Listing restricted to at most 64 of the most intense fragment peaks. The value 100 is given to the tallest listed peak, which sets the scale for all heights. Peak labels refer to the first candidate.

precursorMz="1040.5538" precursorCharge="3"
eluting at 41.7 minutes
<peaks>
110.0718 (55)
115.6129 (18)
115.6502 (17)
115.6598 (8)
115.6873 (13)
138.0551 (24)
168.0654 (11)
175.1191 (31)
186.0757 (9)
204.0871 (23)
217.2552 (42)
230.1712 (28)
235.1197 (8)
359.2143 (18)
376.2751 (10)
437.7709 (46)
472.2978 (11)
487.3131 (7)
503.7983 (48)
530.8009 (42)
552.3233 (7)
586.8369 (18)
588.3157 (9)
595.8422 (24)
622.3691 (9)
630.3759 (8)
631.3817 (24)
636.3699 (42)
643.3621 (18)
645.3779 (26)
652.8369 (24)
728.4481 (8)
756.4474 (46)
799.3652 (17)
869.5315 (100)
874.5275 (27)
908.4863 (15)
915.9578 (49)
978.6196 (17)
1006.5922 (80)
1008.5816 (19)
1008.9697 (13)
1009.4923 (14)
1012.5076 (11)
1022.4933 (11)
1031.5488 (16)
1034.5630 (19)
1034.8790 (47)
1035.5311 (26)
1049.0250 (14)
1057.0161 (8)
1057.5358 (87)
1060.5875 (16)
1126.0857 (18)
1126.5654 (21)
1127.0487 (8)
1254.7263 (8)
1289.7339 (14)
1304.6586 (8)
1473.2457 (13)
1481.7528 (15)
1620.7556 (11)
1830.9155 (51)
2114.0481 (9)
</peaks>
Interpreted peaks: [(175.1191, "y1"), (874.5275, "y5"), (437.7709, "y5²⁺"), (1060.5875, "y7"), (530.8009, "y7²⁺"), (588.3157, "y8²⁺"), (1304.6586, "y9"), (652.8369, "y9²⁺"), (1620.7556, "y12"), (1830.9155, "y14"), (915.9578, "y14²⁺"), (2114.0481, "y17"), (1057.5358, "y17²⁺"), (359.2143, "b1"), (472.2978, "b2"), (643.3621, "b4"), (756.4474, "b5"), (869.5315, "b6"), (1006.5922, "b7"), (503.7983, "b7²⁺"), (552.3233, "b8²⁺"), (595.8422, "b9²⁺"), (1289.7339, "b10"), (645.3779, "b10²⁺"), (908.4863, "b15²⁺"), (1473.2457, "b23²⁺"), (1049.0250, "y17-NH3²⁺"), (586.8369, "b9-H2O²⁺"), (636.3699, "b10-H2O²⁺"), (728.4481, "a5"), (1034.5630, "prec-H2O³⁺"), (1034.8790, "prec-NH3³⁺"), (235.1197, "HP internal"), (110.0718, "immonium H"), (230.1712, "tag ion")]
Likeliest peptide: (tmt)-EIGNLLHPSVPISNDEDADNK(tmt)VER
Confidence: 99%
Theoretical neutral mass: 3118.6301 Da
Explained intensity: 71%
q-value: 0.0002
Measured neutral mass: 3118.640 Da

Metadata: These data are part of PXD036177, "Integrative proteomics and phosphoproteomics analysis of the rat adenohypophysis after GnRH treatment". The sample was obtained from Rattus norvegicus. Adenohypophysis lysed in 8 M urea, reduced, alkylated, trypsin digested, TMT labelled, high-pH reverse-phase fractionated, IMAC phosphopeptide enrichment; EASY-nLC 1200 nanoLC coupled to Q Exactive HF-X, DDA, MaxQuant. Digestion of the proteins employed trypsin. MS2 fragmentation method: HCD.